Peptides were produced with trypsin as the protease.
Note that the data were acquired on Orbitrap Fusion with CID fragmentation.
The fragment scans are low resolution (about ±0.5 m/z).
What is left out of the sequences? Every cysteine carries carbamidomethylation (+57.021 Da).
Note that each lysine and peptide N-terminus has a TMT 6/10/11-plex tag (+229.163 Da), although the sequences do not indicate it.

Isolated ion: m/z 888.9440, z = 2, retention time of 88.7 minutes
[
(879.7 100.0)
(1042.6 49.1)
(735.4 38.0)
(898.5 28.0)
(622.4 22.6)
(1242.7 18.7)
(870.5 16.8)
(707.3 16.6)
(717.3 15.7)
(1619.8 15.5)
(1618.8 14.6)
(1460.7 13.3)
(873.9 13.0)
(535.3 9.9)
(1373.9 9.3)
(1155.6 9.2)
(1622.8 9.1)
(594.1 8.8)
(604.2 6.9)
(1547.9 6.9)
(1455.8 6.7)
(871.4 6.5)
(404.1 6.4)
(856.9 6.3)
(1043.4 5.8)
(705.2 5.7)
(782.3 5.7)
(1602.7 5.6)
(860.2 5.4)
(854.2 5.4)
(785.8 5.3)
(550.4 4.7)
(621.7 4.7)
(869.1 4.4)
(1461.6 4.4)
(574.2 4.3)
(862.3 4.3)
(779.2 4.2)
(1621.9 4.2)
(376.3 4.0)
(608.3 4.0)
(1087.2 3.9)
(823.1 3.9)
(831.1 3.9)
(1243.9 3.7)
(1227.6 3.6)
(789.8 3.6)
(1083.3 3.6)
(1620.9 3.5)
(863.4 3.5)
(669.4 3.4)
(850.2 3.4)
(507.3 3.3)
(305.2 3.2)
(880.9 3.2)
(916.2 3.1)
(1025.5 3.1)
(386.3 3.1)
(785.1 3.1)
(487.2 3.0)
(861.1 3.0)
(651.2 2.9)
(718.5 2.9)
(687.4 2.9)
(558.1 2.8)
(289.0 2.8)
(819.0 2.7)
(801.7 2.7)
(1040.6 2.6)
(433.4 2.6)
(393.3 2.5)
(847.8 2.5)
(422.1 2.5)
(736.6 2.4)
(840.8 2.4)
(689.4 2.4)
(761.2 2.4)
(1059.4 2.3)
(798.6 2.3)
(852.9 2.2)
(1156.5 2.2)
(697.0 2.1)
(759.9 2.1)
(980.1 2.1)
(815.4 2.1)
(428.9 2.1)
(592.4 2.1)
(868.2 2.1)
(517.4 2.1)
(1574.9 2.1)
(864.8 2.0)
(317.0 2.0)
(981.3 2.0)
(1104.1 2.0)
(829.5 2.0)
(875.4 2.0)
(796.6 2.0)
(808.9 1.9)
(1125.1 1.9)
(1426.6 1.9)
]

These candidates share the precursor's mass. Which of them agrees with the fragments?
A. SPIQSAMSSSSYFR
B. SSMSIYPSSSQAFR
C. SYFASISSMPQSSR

SSMSIYPSSSQAFR, candidate B. Ion matches (b and y): 4 for A, 19 for B and 8 for C.

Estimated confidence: high, 99%
Peak labels: [(393.3, "y3+"), (608.3, "y5+"), (1042.6, "y9+"), (1155.6, "y10+"), (1242.7, "y11+"), (1373.9, "y12+"), (1460.7, "y13+"), (535.3, "b3+"), (622.4, "b4+"), (735.4, "b5+"), (898.5, "b6+"), (1455.8, "b12+"), (305.2, "y2-NH3+"), (1025.5, "y9-NH3+"), (386.3, "b2-H2O+"), (517.4, "b3-H2O+"), (717.3, "b5-H2O+"), (507.3, "a3+"), (707.3, "a5+"), (870.5, "a6+"), (1574.9, "a13+"), (718.5, "b5-H2O+ iso1"), (1043.4, "y9+ iso1"), (1156.5, "y10+ iso1"), (1243.9, "y11+ iso1"), (1461.6, "y13+ iso1")]